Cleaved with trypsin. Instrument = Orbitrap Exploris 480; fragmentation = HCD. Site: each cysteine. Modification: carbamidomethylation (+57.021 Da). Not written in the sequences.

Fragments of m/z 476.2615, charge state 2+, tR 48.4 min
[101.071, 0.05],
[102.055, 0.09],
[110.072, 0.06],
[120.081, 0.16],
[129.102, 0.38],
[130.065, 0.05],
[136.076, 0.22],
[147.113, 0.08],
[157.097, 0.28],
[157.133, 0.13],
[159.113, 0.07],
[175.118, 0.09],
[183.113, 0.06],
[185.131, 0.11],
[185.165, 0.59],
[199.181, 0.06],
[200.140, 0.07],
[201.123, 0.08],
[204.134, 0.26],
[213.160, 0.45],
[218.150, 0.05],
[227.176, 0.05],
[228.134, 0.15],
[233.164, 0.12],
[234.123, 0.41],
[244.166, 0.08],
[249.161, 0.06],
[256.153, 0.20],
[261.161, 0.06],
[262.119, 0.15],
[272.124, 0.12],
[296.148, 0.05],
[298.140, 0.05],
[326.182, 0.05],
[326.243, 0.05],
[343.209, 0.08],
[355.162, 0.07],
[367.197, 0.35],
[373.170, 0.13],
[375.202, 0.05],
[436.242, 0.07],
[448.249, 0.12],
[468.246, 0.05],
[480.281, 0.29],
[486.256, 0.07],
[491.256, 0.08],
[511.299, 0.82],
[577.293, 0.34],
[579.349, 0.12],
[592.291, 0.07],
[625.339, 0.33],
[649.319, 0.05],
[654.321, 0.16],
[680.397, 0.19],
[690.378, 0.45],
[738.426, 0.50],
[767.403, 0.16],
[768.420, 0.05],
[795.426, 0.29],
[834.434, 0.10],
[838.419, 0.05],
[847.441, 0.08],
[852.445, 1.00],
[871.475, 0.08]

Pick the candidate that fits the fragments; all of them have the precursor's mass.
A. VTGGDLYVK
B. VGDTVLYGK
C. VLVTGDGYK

It's B: VGDTVLYGK. b and y ions with a match: 3 for A, 11 for B and 4 for C.

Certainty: very high
Annotation: 147.11: y1, 204.13: y2, 367.20: y3, 480.28: y4, 579.35: y5, 680.40: y6, 795.43: y7, 852.45: y8, 157.10: b2, 272.12: b3, 373.17: b4, 834.43: y8-H2O, 355.16: b4-H2O, 129.10: a2, 136.08: Imm-Y
Probable co-eluting peptide: NFIETATR/2 at m/z 476.25, with 175.12: y1, 262.12: b2, 375.20: b3, 448.25: y4, 577.29: y5, 690.38: y6